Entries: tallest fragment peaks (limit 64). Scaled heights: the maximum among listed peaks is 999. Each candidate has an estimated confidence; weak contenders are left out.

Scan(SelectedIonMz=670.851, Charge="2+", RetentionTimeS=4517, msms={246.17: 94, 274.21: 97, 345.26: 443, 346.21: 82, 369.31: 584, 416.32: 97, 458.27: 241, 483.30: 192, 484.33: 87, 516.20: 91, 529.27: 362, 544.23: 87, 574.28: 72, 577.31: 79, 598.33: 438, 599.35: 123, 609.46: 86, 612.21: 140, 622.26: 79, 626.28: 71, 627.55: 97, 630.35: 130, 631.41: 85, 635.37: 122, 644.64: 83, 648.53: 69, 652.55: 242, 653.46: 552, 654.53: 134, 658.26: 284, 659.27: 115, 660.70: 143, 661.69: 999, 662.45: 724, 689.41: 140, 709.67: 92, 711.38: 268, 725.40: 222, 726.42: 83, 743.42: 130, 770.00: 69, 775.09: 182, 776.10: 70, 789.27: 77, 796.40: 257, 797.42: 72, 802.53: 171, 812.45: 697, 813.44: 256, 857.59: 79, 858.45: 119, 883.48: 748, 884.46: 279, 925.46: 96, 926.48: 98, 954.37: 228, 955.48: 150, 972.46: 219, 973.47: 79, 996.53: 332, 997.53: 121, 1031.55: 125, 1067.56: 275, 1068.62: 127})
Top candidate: C[Carbamidomethyl]LALATIDNPPR - secure
Modified residues: carbamidomethylation on C1
Molecular formula: C57H97N17O18S
Theoretical neutral mass: 1339.6918 Da
Intensity explained: 58%
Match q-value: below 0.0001
Neutral mass: 1339.687 Da
Labelled peaks: a2 at 246.17; b2 at 274.21; b3 at 345.26; y3 at 369.31; b4 at 458.27; y4 at 483.30; b5 at 529.27; y5 at 598.33; y5 isotope at 599.35; b6 at 630.35; precursor-H2O(2+) at 661.69; y6 at 711.38; b7-H2O at 725.40; b7-H2O isotope at 726.42; b7 at 743.42; y7 at 812.45; y7 isotope at 813.44; b8 at 858.45; y8 at 883.48; y8 isotope at 884.46; b9 at 972.46; b9 isotope at 973.47; y9 at 996.53; y9 isotope at 997.53; y10 at 1067.56; y10 isotope at 1068.62

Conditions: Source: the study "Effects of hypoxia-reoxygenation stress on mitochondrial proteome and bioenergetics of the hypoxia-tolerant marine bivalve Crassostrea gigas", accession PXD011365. The sample was prepared from Magallana gigas. Experimental condition: material: gill mitochondria; extract: phosphoprotein-enriched mitochondrial proteins. The digest was prepared with trypsin. Dissociation method: CID. Fragments were measured at unit resolution, so match them within 0.5 m/z.